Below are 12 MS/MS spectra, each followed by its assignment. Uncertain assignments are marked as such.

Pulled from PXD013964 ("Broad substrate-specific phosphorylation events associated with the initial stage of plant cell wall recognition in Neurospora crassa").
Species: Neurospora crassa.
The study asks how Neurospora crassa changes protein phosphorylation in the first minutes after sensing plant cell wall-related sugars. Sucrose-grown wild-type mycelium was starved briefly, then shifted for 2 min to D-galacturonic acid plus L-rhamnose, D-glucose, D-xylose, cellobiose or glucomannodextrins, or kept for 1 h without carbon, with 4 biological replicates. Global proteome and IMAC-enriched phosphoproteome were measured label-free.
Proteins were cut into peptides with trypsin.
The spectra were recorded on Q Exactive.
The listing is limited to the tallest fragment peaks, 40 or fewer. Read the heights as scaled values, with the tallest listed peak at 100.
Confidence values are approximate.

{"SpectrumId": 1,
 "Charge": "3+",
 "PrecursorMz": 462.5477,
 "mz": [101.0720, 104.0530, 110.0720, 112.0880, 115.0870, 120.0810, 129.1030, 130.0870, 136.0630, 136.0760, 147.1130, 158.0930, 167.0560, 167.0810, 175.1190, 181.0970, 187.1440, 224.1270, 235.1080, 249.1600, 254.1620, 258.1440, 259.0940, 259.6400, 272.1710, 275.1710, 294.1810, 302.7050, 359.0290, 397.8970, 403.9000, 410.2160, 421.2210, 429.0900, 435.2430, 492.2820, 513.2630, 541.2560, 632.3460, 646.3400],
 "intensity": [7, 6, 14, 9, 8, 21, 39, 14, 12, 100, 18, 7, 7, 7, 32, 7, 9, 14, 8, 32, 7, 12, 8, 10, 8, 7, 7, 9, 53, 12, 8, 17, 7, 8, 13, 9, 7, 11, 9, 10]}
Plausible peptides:
1. RPSSMPGT[Phospho]PTFK [low, 60%]
2. RPSS[Phospho]MPGTPTFK [very low, 15%]
3. RPS[Phospho]SMPGTPTFK [very low, 15%]
Same sequence; the site is what is uncertain.
Species: Neurospora crassa
Annotation, assuming the first:
mz,ion
129.1030,y1-H2O
120.0810,imm. F
147.1130,y1
410.2160,b4-H2O
130.0870,y1-NH3
541.2560,b5-H2O
492.2820,y4
632.3460,y6-H3PO4
112.0880,imm. R-NH3
294.1810,y2
254.1620,b2
104.0530,imm. M

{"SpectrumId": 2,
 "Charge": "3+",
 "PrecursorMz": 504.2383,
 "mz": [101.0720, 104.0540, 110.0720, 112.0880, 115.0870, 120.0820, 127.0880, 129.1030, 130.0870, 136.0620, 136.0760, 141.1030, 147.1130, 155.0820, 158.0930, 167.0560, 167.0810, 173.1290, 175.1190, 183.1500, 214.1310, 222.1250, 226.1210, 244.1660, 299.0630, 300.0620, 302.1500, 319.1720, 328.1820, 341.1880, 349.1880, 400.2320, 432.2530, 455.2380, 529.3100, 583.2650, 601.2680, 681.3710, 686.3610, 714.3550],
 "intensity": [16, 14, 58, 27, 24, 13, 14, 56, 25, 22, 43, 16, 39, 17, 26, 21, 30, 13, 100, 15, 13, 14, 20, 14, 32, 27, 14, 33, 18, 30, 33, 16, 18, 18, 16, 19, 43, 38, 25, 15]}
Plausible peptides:
1. NGRGESITS[Phospho]PISGR [medium, 80%]
2. NGRGESIT[Phospho]SPISGR [very low, 10%]
Same sequence; the site is what is uncertain.
Species: Neurospora crassa
Annotation, assuming the first:
mz,ion
175.1190,y1
601.2680,b6
319.1720,y3
112.0880,imm. R-NH3
158.0930,y1-NH3
686.3610,a7
432.2530,y4
529.3100,y5
714.3550,b7
214.1310,y2-H2O

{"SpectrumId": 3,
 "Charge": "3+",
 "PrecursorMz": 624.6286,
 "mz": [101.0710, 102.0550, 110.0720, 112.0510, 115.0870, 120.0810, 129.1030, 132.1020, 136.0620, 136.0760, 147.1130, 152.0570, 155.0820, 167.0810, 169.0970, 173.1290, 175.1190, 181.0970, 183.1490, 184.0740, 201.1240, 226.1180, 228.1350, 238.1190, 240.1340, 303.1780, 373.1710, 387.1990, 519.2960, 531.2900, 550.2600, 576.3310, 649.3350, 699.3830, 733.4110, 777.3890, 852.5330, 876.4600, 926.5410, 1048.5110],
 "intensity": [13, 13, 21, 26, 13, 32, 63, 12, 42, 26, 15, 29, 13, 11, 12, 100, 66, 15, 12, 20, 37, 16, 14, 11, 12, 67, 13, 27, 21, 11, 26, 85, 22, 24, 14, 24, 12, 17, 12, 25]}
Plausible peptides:
1. KAGYVPTASMS[Phospho]PALDQR [low, 55%]
2. KAGYVPTAS[Phospho]MSPALDQR [very low, 30%]
3. KAGYVPT[Phospho]ASMSPALDQR [very low, 5%]
Same sequence; the site is what is uncertain.
Species: Neurospora crassa
Annotation, assuming the first:
mz,ion
303.1780,y2
175.1190,y1
120.0810,b3-H2O^2
136.0760,imm. Y
699.3830,y6
519.2960,b5
101.0710,imm. Q
240.1340,b3-NH3
531.2900,y4

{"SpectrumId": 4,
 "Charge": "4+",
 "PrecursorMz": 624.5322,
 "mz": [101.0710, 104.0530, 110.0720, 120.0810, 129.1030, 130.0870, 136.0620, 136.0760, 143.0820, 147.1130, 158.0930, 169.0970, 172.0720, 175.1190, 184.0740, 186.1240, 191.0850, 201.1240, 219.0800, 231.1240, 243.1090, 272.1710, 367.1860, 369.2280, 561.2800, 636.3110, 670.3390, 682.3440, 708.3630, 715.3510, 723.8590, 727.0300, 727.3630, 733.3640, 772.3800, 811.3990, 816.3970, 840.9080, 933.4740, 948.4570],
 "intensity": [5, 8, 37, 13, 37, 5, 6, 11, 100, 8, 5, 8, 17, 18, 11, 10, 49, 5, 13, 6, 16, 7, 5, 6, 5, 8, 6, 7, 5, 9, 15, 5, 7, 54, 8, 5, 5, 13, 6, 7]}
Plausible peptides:
1. SMGNAAGKHEVIRDDT[Phospho]PPSNYR [fairly high, 90%]
Bond coverage: 4 of 21
Species: Neurospora crassa
Stretches of unproven order: S1-M2, G3-T16, P18-Y21
Annotation:
mz,ion
143.0820,internal-AA
733.3640,y6
191.0850,a2
110.0720,imm. H
175.1190,y1
172.0720,internal-GN
243.1090,internal-GNA
219.0800,b2
840.9080,y14-H3PO4^2
136.0760,imm. Y
186.1240,internal-GK
715.3510,y6-H2O
104.0530,imm. M
636.3110,y5
772.3800,y13-H3PO4^2
933.4740,y16-H3PO4^2
816.3970,y7-H3PO4
158.0930,y1-NH3
367.1860,y6^2

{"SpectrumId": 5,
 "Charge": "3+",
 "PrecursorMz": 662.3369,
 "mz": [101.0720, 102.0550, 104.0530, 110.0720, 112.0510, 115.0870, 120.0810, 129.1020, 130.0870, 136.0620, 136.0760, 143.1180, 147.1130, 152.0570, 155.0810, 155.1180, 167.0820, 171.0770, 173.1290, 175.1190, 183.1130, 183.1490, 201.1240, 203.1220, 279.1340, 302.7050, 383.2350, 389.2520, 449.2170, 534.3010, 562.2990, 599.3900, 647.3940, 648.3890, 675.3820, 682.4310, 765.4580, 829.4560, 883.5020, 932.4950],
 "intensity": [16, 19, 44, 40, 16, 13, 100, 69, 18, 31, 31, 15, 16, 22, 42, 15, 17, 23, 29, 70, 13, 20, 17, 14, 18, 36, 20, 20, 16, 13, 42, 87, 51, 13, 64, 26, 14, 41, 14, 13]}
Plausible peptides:
1. YRELIPGMGSTT[Phospho]PITIR [medium, 80%]
2. YRELIPGMGS[Phospho]TTPITIR [very low, 10%]
3. YRELIPGMGST[Phospho]TPITIR [very low, 5%]
Same sequence; the site is what is uncertain.
Species: Neurospora crassa
Annotation, assuming the first:
mz,ion
599.3900,y5
175.1190,y1
675.3820,b5
104.0530,imm. M
562.2990,b4
829.4560,b7
136.0760,imm. Y
682.4310,y6-H3PO4
389.2520,y3
102.0550,imm. E
449.2170,b3
534.3010,a4

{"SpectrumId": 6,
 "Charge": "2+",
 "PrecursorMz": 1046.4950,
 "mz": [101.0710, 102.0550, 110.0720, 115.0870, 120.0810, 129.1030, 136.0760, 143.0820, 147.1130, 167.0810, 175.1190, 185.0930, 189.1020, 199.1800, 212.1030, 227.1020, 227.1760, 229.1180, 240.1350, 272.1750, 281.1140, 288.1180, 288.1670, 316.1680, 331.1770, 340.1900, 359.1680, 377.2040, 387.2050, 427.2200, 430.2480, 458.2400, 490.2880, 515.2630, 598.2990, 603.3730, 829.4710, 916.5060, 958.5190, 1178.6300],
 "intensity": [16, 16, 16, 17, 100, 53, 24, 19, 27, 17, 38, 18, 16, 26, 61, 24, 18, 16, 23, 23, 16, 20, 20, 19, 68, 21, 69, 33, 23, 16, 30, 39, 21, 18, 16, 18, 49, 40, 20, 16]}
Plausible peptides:
1. AAS[Phospho]FVGTAEYVSPELLTEK [fairly high, 95%]
2. AASFVGT[Phospho]AEYVSPELLTEK [very low, 5%]
Same sequence; the site is what is uncertain.
Bond coverage: 8 of 18
Species: Neurospora crassa
Stretches of unproven order: S3-E9, Y10-V11, P13-E14, T17-E18
Annotation, assuming the first:
mz,ion
120.0810,imm. F
359.1680,b4-H3PO4
212.1030,b3-H3PO4
129.1030,y1-H2O
829.4710,y7
916.5060,y8
458.2400,b5-H3PO4
377.2040,y3
147.1130,y1
199.1800,internal-LL-CO
227.1020,internal-PE
136.0760,imm. Y
490.2880,y4
340.1900,internal-PEL
143.0820,b2
185.0930,internal-SP
515.2630,b6-H3PO4
603.3730,y5
227.1760,internal-LL
167.0810,internal-SP-H2O
115.0870,a2
102.0550,imm. E
427.2200,internal-SPEL
1178.6300,y10

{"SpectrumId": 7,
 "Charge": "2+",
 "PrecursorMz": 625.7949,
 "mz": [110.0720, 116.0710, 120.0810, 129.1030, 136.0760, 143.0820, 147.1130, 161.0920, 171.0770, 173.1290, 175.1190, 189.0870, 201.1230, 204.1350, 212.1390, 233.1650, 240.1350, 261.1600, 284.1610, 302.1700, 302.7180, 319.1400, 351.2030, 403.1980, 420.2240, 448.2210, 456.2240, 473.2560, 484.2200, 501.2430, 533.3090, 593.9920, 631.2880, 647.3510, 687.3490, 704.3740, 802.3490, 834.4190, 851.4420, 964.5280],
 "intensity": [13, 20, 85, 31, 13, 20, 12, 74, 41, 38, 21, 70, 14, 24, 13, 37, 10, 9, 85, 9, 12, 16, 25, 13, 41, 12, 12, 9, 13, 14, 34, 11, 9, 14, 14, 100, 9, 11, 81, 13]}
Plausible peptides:
1. TSLFGNLS[Phospho]FGK [high, 99%]
Bond coverage: 7 of 10
Species: Neurospora crassa
Stretches of unproven order: T1-S2, G5-N6, L7-S8
Annotation:
mz,ion
704.3740,y7-H3PO4
284.1610,b3-H2O
120.0810,imm. F
851.4420,y8-H3PO4
161.0920,a2
189.0870,b2
171.0770,b2-H2O
420.2240,y4-H3PO4
173.1290,internal-SL-CO
233.1650,internal-LF-CO
533.3090,y5-H3PO4
129.1030,y1-H2O
351.2030,y3
204.1350,y2
319.1400,internal-FGN
647.3510,y6-H3PO4
201.1230,internal-SL
964.5280,y9-H3PO4
147.1130,y1
631.2880,y5
261.1600,internal-LF
802.3490,y7
302.1700,b3

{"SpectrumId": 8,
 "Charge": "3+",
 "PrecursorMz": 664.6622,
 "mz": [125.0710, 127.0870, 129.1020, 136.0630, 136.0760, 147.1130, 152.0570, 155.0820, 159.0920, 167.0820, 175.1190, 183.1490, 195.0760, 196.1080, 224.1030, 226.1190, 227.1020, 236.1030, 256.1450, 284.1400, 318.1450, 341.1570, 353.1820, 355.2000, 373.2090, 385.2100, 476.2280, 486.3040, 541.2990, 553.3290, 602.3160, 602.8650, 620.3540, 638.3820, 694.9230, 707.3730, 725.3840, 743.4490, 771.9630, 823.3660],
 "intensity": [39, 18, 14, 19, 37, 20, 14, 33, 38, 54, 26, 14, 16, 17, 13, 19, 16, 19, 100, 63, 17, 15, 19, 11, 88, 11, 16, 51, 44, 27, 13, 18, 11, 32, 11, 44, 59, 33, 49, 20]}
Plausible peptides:
1. SS[Phospho]PGPLAVPSRPVT[Phospho]PTLR [low, 45%]
2. S[Phospho]SPGPLAVPSRPVT[Phospho]PTLR [very low, 25%]
3. SS[Phospho]PGPLAVPS[Phospho]RPVTPTLR [very low, 15%]
4. S[Phospho]SPGPLAVPS[Phospho]RPVTPTLR [very low, 5%]
Same sequence; the site is what is uncertain.
Species: Neurospora crassa
Annotation, assuming the first:
mz,ion
486.3040,y4
771.9630,y15-H3PO4^2
743.4490,y14-H3PO4^2
638.3820,y12-H3PO4^2
553.3290,y10-H3PO4^2
175.1190,y1
602.8650,y11-H3PO4^2
602.3160,y10^2
355.2000,internal-AVPS
694.9230,y13-H3PO4^2

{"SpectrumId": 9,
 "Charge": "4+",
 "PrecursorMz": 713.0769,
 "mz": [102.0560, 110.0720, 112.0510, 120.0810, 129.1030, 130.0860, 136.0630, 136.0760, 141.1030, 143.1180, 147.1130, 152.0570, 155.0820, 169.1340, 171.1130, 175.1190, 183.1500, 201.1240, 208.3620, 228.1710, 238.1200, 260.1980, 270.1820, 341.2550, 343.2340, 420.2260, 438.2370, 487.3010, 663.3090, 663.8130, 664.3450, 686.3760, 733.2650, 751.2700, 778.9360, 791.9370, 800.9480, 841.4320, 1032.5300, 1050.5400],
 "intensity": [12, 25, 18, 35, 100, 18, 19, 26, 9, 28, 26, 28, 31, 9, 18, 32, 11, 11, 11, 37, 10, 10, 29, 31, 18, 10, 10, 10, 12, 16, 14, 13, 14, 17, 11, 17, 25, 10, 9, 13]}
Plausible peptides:
1. RDSGVS[Phospho]S[Phospho]PPISTPGISTPGTESPHGLR [very low, 10%]
2. RDS[Phospho]GVSS[Phospho]PPISTPGISTPGTESPHGLR [very low, 10%]
3. RDSGVSS[Phospho]PPISTPGIST[Phospho]PGTESPHGLR [very low, 5%]
Same sequence; the site is what is uncertain.
Annotation, assuming the first:
mz,ion
175.1190,y1
110.0720,imm. H
751.2700,b7-H3PO4
1050.5400,y10
102.0560,imm. E
1032.5300,y10-H2O

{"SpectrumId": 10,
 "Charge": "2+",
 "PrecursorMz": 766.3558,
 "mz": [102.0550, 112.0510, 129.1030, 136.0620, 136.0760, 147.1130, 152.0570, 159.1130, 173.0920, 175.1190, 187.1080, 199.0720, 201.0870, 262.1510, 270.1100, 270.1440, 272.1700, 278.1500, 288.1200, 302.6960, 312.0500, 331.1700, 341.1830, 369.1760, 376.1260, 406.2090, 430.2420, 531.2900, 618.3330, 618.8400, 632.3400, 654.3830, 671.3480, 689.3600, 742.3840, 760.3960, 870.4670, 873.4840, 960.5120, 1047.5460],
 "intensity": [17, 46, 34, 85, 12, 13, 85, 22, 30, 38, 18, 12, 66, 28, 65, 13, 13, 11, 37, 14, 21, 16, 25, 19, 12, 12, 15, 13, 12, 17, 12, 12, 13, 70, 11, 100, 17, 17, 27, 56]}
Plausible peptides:
1. AESVSSIAGTTVS[Phospho]SR [fairly high, 85%]
2. AESVSSIAGTTVSS[Phospho]R [very low, 10%]
Same sequence; the site is what is uncertain.
Bond coverage: 4 of 14
Species: Neurospora crassa
Stretches of unproven order: A1-E2, V4-S13
Annotation, assuming the first:
mz,ion
760.3960,y8-H3PO4
689.3600,y7-H3PO4
201.0870,b2
270.1100,b3-H2O
1047.5460,y11-H3PO4
175.1190,y1
288.1200,b3
173.0920,a2
262.1510,y2
960.5120,y10-H3PO4
159.1130,internal-SV-CO
369.1760,b4-H2O
187.1080,internal-SV
873.4840,y9-H3PO4
102.0550,imm. E
331.1700,y3-H3PO4
430.2420,y4-H3PO4
531.2900,y5-H3PO4
632.3400,y6-H3PO4

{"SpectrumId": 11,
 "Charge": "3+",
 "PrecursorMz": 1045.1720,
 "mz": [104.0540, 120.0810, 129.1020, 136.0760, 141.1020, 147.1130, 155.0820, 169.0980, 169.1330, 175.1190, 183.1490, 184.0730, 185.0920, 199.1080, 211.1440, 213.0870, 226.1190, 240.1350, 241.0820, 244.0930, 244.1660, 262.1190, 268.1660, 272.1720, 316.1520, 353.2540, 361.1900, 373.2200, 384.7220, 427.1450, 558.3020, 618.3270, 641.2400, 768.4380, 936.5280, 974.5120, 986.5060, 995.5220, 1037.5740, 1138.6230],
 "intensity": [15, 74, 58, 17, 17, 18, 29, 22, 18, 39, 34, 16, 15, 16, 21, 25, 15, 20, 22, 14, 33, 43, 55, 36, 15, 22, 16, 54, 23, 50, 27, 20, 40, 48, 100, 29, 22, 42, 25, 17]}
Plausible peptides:
1. FNVKEPDVITIDDNS[Phospho]PMTTPAPLGQTPR [low, 50%]
2. FNVKEPDVIT[Phospho]IDDNSPMTTPAPLGQTPR [low, 40%]
Same sequence; the site is what is uncertain.
Species: Neurospora crassa
Annotation, assuming the first:
mz,ion
936.5280,y9
120.0810,imm. F
268.1660,internal-PLG
373.2200,y3
768.4380,y7
262.1190,b2
175.1190,y1
272.1720,y2
183.1490,internal-PL-CO
558.3020,y5
1037.5740,y10
213.0870,internal-PD
384.7220,y7^2
169.0980,internal-PA
211.1440,internal-PL
618.3270,b5
141.1020,internal-PA-CO
1138.6230,y11
361.1900,b3
199.1080,internal-TP
104.0540,imm. M
185.0920,internal-PD-CO

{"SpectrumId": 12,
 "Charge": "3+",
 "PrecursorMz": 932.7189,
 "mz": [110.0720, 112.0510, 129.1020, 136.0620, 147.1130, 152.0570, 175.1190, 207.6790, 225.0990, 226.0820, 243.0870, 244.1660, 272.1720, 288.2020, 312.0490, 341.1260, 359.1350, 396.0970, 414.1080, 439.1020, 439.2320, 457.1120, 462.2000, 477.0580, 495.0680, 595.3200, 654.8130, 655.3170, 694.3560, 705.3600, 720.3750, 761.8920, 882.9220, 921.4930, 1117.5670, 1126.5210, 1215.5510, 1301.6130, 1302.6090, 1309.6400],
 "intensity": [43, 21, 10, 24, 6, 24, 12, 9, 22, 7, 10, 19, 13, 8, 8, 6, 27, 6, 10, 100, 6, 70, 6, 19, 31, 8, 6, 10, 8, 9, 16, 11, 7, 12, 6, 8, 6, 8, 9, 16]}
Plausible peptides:
1. HSVT[Phospho]APSRTSNGYDS[Phospho]ANGEPSYNPK [very low, 10%]
2. HSVTAPS[Phospho]RTSNGYDS[Phospho]ANGEPSYNPK [very low, 5%]
3. HSVT[Phospho]APS[Phospho]RTSNGYDSANGEPSYNPK [very low, 5%]
4. HSVT[Phospho]APSRTS[Phospho]NGYDSANGEPSYNPK [very low, 5%]
Same sequence; the site is what is uncertain.
Annotation, assuming the first:
mz,ion
110.0720,imm. H
225.0990,b2
244.1660,y2
129.1020,y1-H2O
705.3600,y6
147.1130,y1